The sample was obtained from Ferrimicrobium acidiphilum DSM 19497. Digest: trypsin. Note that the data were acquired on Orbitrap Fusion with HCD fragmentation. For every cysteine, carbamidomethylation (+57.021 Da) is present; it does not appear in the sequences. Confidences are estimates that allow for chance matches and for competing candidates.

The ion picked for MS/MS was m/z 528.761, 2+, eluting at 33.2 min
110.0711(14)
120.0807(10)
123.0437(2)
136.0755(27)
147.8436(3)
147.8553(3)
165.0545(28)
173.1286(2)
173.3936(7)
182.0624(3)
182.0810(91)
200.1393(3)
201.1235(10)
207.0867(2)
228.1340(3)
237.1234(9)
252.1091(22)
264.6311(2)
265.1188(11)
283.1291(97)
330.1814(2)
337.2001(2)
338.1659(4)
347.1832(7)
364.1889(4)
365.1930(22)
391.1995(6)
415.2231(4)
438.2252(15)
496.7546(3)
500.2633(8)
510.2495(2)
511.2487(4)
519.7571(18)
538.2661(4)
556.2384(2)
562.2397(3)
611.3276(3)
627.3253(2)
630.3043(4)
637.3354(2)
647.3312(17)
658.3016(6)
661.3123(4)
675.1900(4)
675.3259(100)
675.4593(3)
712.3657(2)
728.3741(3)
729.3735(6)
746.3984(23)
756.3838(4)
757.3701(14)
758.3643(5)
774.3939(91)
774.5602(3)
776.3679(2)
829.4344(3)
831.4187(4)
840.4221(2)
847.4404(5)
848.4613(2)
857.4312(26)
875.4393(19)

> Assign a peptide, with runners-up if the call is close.
HNLYFVTY [very strong]

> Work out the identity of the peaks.
- 110.07: Imm-H
- 120.08: Imm-F
- 136.08: Imm-Y
- 173.13: int. VT-CO
- 182.08: y1
- 200.14: int. NL-CO
- 201.12: int. VT
- 228.13: int. NL
- 252.11: b2
- 264.63: b4²⁺
- 265.12: y2-H2O
- 283.13: y2
- 337.20: a3
- 338.17: b5²⁺
- 347.18: b3-H2O
- 364.19: y3-H2O
- 365.19: b3
- 391.20: int. NLY
- 438.23: b7²⁺
- 510.25: b4-H2O
- 519.76: precursor-H2O²⁺
- 538.27: int. NLYF
- 647.33: a5
- 658.30: b5-NH3
- 675.33: b5
- 746.40: a6
- 756.38: b6-H2O
- 757.37: b6-NH3
- 774.39: b6
- 847.44: a7
- 857.43: b7-H2O
- 875.44: b7

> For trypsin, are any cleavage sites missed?
It has none.

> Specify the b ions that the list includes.
b2, b3, b4, b5, b6 and b7.

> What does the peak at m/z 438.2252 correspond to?
The ion observed at m/z 438.2252 is b7²⁺. It represents the first 7 residues (HNLYFVT), charge 2+.